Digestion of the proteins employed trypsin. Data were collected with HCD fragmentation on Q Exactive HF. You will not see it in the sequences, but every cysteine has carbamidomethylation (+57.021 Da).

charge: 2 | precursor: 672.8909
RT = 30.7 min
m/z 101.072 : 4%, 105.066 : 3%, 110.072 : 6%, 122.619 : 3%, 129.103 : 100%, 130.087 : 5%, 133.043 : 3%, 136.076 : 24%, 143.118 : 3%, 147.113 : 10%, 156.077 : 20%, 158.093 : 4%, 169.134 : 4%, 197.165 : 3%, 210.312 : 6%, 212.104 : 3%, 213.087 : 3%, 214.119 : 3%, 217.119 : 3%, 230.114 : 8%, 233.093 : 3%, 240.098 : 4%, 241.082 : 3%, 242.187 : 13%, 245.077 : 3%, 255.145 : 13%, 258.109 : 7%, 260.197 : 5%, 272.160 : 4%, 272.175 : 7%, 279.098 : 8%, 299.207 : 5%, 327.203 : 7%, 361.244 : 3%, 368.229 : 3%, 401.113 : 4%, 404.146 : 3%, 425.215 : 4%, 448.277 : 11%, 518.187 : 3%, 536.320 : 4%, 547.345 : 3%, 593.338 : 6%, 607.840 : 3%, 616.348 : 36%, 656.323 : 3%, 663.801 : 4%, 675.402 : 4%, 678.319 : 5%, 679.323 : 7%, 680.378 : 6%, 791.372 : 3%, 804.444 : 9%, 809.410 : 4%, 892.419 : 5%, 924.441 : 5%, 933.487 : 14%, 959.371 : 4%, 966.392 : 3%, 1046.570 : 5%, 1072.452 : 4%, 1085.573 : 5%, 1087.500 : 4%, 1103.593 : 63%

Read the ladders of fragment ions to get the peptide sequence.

The precursor sits at m/z 672.8909 with charge 2+, so the neutral mass is 1343.767 Da.

y ladder as read from the C-terminus, with water plus a proton (19.018) as the base:
y1 147.113: +128.095 = K
y2 260.197: +113.084 = L/I
y3 361.244: +101.047 = T
y4 448.277: +87.033 = S
y5 547.345: +99.068 = V
y6 675.402: +128.057 = Q
y7 804.444: +129.042 = E
y8 933.487: +129.043 = E
y9 1046.570: +113.083 = L/I
y10 1103.593: +57.023 = G
Mass difference, last y ion to MH+: 241.18 = possibly K + L/I

b ladder, read from the N-terminal end, beginning with a proton (1.007):
b2 242.187: +241.180 = possibly K + L/I
b3 299.207: +57.020 = G
b? 1085.573: +786.366 = an unresolved gap
Difference between MH+ less water and the last b ion: 241.19 = possibly K + L/I

That gives [241.180 Da]GLEEQVSTLK; these steps do not settle the rest. Leu and Ile weigh the same, so both are written L.

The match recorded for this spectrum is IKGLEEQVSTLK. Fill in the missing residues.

Gap 241.180 -> IK (241.179)
Total: 1343.766 Da calculated, 1343.767 Da from the precursor.

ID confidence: 0.99
Peaks accounted for: 129.103 is y1-H2O+; 1103.593 is y10+; 616.348 is y11++; 933.487 is y8+; 242.187 is b2+; 448.277 is y4+; 147.113 is y1+; 804.444 is y7+; 260.197 is y2+; 1046.570 is y9+; 299.207 is b3+; 1085.573 is b10+; 130.087 is y1-NH3+; 675.402 is y6+; 101.072 is imm. Q; 607.840 is y11-NH3++; 547.345 is y5+; 361.244 is y3+